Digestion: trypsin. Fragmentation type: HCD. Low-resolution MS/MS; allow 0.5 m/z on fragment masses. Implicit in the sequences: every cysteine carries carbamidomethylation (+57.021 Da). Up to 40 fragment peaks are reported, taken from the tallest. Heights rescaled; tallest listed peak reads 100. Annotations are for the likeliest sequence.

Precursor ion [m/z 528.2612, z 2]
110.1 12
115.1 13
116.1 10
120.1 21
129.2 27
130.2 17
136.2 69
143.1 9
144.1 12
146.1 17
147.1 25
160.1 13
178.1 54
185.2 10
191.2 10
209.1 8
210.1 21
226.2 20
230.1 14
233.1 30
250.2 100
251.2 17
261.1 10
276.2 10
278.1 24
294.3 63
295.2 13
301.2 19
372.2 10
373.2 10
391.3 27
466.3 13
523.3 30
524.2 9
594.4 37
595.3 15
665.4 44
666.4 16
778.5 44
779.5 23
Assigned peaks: y1 +K (147.1), y2 +F (294.3), y4 +GD (466.3), y5 +G (523.3), y6 +A (594.4), y7 +A (665.4), y8 +L (778.5), b2 +NY (278.1), b3 +L (391.3), y1-H2O (129.2), y2-H2O (276.2), b2-NH3 (261.1), a2 (250.2), imm(F) (120.1), imm(Y) (136.2), y5 isotope (524.2), y6 isotope (595.3), y7 isotope (666.4), y8 isotope (779.5)
Shortlist:
1. NYLAAGGDFK	99%
Chemical formula: C48H70N12O15
Monoisotopic mass: 1054.5084 Da
Bond coverage: 7 of 9
Cleavage: one end was not made by the enzyme